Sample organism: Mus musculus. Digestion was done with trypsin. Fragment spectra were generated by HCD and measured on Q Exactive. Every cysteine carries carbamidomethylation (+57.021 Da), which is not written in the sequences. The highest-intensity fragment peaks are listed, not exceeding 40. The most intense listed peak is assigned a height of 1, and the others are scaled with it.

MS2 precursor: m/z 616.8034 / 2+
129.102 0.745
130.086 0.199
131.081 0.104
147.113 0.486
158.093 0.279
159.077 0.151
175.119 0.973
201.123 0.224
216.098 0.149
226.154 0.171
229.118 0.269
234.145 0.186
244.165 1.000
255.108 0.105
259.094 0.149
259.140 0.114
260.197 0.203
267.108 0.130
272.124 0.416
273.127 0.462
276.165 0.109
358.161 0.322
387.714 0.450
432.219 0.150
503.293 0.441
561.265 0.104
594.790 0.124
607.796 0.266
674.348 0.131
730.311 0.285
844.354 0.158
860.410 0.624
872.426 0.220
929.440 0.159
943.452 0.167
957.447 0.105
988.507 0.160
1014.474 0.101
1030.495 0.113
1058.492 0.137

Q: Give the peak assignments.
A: a2 at 131.081, y1-NH3 at 158.093, b2 at 159.077, y1 at 175.119, b3-H2O at 255.108, y2-NH3 at 259.140, y2 at 276.165, y6^2 at 387.714, y4 at 503.293, precursor-H2O^2 at 607.796, b7 at 730.311, b8 at 844.354, y7-NH3 at 872.426, y8-NH3 at 943.452, a10 at 1030.495, b10 at 1058.492

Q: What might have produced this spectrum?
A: GTNADRDNLTR - 99%

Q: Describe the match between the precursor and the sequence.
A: Computed m/z 616.8025, giving +1.4 ppm error.

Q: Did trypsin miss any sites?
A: 1, located after R6.

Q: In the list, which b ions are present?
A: b2, b7, b8 and b10.

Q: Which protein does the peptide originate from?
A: Caspase-6 (Casp6, O08738), residues 49 to 59.